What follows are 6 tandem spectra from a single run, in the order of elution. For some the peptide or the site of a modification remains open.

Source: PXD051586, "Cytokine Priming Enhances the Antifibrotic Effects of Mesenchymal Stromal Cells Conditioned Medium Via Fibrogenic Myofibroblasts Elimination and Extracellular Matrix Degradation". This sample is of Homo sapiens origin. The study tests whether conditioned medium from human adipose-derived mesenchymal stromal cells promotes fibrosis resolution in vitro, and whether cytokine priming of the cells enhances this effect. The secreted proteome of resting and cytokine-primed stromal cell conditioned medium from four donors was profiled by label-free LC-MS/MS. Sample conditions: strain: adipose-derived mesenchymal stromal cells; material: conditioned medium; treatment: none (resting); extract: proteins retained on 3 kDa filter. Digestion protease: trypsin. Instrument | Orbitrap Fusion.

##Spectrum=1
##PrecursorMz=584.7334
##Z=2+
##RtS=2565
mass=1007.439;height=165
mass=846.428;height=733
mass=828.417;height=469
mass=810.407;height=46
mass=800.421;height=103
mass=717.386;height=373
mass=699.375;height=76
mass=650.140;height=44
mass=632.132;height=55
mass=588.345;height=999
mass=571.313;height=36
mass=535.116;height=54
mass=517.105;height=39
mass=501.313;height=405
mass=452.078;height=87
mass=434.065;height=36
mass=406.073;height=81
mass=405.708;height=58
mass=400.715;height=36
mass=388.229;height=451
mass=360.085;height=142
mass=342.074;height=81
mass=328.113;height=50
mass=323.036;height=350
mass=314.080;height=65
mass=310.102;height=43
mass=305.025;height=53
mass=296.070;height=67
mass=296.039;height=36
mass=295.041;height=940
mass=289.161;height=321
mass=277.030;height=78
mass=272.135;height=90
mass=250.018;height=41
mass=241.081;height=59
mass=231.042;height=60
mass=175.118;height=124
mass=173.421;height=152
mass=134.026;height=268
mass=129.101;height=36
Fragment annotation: y1 +R at 175.118, y2 +N at 289.161, y3 +V at 388.229, y4 +L at 501.313, y5 +S at 588.345, y6 +E at 717.386, y7 +T[Formyl] at 846.428, y8 +C[Carboxymethyl] at 1007.439, b2 +C[Carboxymethyl]C[Carboxymethyl] at 323.036, b3 +T[Formyl] at 452.078, y2-NH3 at 272.135, y5-NH3 at 571.313, y6-H2O at 699.375, y7-H2O at 828.417, b2-H2O at 305.025, b3-H2O at 434.065, b5-H2O at 650.140, a1 at 134.026, a2 at 295.041
Ranked matches:
  C[Carboxymethyl]C[Carboxymethyl]T[Formyl]ESLVNR - highly likely, 90%
Modified residues: carboxymethylation on C1, carboxymethylation on C2 and formylation on T3
Intensity explained: 81%
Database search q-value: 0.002

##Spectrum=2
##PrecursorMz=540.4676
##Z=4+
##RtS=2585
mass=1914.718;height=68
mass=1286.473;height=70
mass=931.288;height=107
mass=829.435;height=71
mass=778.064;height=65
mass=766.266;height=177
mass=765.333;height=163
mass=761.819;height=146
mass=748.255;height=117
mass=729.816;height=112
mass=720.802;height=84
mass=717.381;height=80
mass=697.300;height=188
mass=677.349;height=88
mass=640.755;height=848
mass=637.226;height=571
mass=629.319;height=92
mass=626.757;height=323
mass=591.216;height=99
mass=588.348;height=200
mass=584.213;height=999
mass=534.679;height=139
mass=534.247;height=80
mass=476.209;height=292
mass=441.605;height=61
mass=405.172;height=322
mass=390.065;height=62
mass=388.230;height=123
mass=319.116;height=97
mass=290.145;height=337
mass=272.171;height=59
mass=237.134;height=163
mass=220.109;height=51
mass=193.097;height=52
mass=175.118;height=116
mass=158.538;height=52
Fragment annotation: y1 +R at 175.118, y2 +D at 290.145, y3 +D at 405.172, y4 +A at 476.209, y5 +C[Carboxymethyl] at 637.226, y5++ at 319.116, y6 +E at 766.266, b2 +VH at 237.134, b5 +K[Acetyl]EC[Carboxymethyl] at 697.300, b9++ at 584.213, b10++ +L at 640.755, b12++ +LE at 761.819, y6-H2O at 748.255
Ranked matches:
  VHK[Acetyl]EC[Carboxymethyl]C[Carboxymethyl]HGDLLEC[Carboxymethyl]ADDR - highly likely, 85%
Modified residues: acetylation on K3, carboxymethylation on C5, carboxymethylation on C6 and carboxymethylation on C13
Intensity explained: 66%
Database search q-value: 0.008

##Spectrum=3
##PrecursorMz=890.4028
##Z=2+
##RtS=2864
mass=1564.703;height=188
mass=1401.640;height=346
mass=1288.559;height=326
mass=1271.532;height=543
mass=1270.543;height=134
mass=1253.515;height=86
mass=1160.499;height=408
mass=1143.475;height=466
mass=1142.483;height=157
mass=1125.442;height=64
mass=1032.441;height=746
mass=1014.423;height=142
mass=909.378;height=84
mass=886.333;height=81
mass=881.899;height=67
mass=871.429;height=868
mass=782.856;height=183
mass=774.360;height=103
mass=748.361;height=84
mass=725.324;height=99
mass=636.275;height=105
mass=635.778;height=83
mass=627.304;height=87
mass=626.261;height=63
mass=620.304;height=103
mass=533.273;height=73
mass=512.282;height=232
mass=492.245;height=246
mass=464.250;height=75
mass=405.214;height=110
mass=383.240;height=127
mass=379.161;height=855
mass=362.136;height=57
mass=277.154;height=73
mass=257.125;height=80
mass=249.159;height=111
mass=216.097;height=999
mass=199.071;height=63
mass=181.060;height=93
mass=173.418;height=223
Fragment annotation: y3 +HVK at 383.240, y4 +E at 512.282, y5 +D at 627.304, y7 +PF at 871.429, y8 +C[Carboxymethyl] at 1032.441, y9 +Q at 1160.499, y10 +Q at 1288.559, y11 +L at 1401.640, y12 +Y at 1564.703, y12++ at 782.856, b2 +SQ at 216.097, b3 +Y at 379.161, b4 +L at 492.245, b5 +Q at 620.304, b6 +Q at 748.361, b7 +C[Carboxymethyl] at 909.378, y8-H2O at 1014.423, y9-H2O at 1142.483, y9-NH3 at 1143.475, y10-H2O at 1270.543, y10-NH3 at 1271.532, y10-H2O++ at 635.778, y10-NH3++ at 636.275, b2-NH3 at 199.071, b3-NH3 at 362.136, a4 at 464.250, precursor-NH3++ at 881.899, YL-CO internal at 249.159, QQ internal at 257.125, YL internal at 277.154, QYL internal at 405.214, QYLQ internal at 533.273, PFDEHV internal at 725.324
Ranked matches:
  SQYLQQC[Carboxymethyl]PFDEHVK - almost certain, 99%
Modified residues: carboxymethylation on C7
Intensity explained: 92%
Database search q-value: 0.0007

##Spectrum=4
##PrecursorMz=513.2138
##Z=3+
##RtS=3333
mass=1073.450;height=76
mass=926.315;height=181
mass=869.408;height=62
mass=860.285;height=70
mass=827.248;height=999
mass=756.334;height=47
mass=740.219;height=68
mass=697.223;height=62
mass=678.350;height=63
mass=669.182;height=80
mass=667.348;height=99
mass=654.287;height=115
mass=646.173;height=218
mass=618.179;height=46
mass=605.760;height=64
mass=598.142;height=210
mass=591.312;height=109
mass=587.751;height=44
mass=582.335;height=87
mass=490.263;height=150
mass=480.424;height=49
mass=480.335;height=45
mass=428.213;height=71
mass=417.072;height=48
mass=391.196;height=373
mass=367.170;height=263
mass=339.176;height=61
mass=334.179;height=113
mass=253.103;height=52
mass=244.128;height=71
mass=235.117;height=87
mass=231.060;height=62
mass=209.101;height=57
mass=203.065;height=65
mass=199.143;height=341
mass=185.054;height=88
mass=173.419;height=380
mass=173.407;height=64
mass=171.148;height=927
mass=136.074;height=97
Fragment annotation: y2 +D[Dehydrated]K at 244.128, y3 +F at 391.196, y4 +V at 490.263, y5 +T at 591.312, y6 +S at 678.350, y9 +AC[Carboxymethyl]Y at 1073.450, y10++ +H at 605.760, y11++ +P at 654.287, b2 +DD at 231.060, b6 at 697.223, b7 +Y at 860.285, a2 at 203.065, imm. Y at 136.074
Ranked matches:
  DDPHAC[Carboxymethyl]YSTVFD[Dehydrated]K - highly likely, 90%
Modified residues: carboxymethylation on C6 and dehydration on D12
Intensity explained: 22%
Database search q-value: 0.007

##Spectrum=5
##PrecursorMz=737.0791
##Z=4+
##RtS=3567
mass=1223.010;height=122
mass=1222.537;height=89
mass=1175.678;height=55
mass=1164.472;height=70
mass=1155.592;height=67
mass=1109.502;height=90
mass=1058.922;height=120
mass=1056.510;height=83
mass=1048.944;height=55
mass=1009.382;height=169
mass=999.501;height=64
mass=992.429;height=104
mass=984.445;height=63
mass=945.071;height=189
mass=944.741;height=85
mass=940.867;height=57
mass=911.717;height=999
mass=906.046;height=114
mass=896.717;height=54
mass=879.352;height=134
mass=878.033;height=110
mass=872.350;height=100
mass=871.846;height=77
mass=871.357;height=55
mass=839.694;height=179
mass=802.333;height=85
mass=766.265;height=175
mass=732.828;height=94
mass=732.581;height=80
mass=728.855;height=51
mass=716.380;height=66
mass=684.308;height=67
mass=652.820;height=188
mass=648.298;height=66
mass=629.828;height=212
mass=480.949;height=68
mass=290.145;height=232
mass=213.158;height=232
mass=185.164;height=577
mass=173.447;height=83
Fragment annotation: y2 +DR at 290.145, y6 at 766.265, y7 +L at 879.352, y8 +L at 992.429, y10 +GD at 1164.472, y15++ at 940.867, y16++ +H at 1009.382, y17++ +V at 1058.922, y20+++ +LTK[Carboxymethyl] at 839.694, y21+++ +D at 878.033, y22+++ +T at 911.717, y23+++ +V at 944.741, b2 +LV at 213.158, b10-H2O at 1175.678, a2 at 185.164, precursor-H2O++++ at 732.581, precursor-NH3++++ at 732.828, y23+++ isotope at 945.071
Ranked matches:
  LVTDLTK[Carboxymethyl]VHKEC[Carboxymethyl]C[Carboxymethyl]HGDLLEC[Carboxymethyl]ADDR - more likely than not, 70%

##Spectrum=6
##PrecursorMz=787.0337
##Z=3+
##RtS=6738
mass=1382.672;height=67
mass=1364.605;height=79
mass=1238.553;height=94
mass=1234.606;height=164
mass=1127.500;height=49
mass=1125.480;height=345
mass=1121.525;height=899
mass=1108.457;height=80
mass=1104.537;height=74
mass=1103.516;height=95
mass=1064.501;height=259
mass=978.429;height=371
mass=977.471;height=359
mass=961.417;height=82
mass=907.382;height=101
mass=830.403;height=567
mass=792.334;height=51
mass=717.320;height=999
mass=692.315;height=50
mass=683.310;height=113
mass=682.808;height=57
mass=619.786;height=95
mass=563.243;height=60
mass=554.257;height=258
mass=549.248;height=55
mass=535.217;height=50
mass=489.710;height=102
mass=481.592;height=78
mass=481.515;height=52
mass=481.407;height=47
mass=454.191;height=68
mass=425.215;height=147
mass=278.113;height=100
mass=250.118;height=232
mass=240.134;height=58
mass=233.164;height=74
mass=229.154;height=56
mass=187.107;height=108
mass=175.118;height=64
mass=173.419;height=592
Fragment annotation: y1 +R at 175.118, y3 +YS at 425.215, y4 +E at 554.257, y5 +Y at 717.320, y6 +L at 830.403, y7 +F at 977.471, y8 +S at 1064.501, y9 +G at 1121.525, y10 +L at 1234.606, b2 +NY at 278.113, b4 +QE at 535.217, b7 +AK[Carboxymethyl]D at 907.382, b7++ at 454.191, b8++ +A at 489.710, b9 +F at 1125.480, b9++ at 563.243, b10 +L at 1238.553, b10++ at 619.786, y9-H2O at 1103.516, b9-NH3 at 1108.457, b12-H2O at 1364.605, b12-H2O++ at 682.808, b12-NH3++ at 683.310, a2 at 250.118
Ranked matches:
  NYQEAK[Carboxymethyl]DAFLGSFLYEYSR - more likely than not, 70%